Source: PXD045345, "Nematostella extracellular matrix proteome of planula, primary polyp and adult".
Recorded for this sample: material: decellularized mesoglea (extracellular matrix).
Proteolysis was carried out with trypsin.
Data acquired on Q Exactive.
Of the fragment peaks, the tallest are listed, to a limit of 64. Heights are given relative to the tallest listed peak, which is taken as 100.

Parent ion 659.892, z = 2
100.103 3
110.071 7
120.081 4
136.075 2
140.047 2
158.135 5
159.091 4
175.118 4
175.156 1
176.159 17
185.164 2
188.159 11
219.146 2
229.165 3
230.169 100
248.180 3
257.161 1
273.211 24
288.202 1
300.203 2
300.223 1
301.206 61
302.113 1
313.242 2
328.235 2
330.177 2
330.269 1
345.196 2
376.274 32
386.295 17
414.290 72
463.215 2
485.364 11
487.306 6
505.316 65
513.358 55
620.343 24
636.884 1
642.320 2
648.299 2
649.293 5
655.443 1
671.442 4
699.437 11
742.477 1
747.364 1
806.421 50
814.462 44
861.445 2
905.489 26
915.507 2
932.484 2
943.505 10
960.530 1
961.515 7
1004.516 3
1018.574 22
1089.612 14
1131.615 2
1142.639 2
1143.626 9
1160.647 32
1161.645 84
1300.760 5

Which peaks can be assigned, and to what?
376.274 [y1 +K(tmt)] | 505.316 [y2 +E] | 620.343 [y3 +D] | 806.421 [y4 +W] | 905.489 [y5 +V] | 1018.574 [y6 +L] | 301.206 [b1 +(tmt)-A] | 414.290 [b2 +L] | 513.358 [b3 +V] | 699.437 [b4 +W] | 814.462 [b5 +D] | 943.505 [b6 +E] | 487.306 [y2-H2O] | 273.211 [a1] | 386.295 [a2] | 485.364 [a3] | 671.442 [a4] | 915.507 [a6] | 302.113 [int. WD] | 159.091 [imm(W)] | 230.169 [tag ion]

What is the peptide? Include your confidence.
(tmt)-ALVWDEK(tmt) (confident)

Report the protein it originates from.
Vacuolar protein sorting-associated protein 33A (NEMVEDRAFT_v1g95934, A7RWL2), residues 40 to 46 (other genes whose proteins hold it: 1).

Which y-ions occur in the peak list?
y1, y2, y3, y4, y5 and y6.